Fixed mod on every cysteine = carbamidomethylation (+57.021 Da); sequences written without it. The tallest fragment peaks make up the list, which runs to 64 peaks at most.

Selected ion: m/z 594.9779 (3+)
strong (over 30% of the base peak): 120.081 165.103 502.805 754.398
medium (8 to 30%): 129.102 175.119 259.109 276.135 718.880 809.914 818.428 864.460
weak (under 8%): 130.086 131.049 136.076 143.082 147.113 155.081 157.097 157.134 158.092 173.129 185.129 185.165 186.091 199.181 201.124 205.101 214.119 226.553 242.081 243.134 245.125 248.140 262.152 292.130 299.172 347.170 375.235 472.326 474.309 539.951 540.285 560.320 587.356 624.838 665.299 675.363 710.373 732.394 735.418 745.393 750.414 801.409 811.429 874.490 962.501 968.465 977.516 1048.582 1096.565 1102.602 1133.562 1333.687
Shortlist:
* FQASTEDLRNFVLSR (confident)
Calculated monoisotopic mass: 1781.9060 Da; Precursor error: +3.3 ppm; Matched intensity: 68%; Backbone bonds with an ion: 12 of 14; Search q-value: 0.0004; Observed mass: 1781.912 Da
Annotation: 120.081 = immonium F | 158.092 = y1-NH3+ | 173.129 = int LS-CO | 175.119 = y1+ | 201.124 = int LS | 245.125 = y2-NH3+ | 248.140 = a2+ | 259.109 = b2-NH3+ | 262.152 = y2+ | 276.135 = b2+ | 347.170 = b3+ | 375.235 = y3+ | 474.309 = y4+ | 502.805 = y8++ | 560.320 = y9++ | 624.838 = y10++ | 675.363 = y11++ | 710.373 = y12-NH3++ | 718.880 = y12++ | 735.418 = y6+ | 745.393 = y13-H2O++ | 754.398 = y13++ | 809.914 = y14-NH3++ | 818.428 = y14++ | 874.490 = y7-NH3+ | 1102.602 = y9-NH3+

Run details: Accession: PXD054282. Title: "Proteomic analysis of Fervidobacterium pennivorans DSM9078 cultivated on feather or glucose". The biological material was derived from Fervidobacterium pennivorans DSM 9078. Sample conditions: strain: DSM 9078; genome: CP003260. Digestion enzyme: trypsin. The data come from Orbitrap Exploris 480.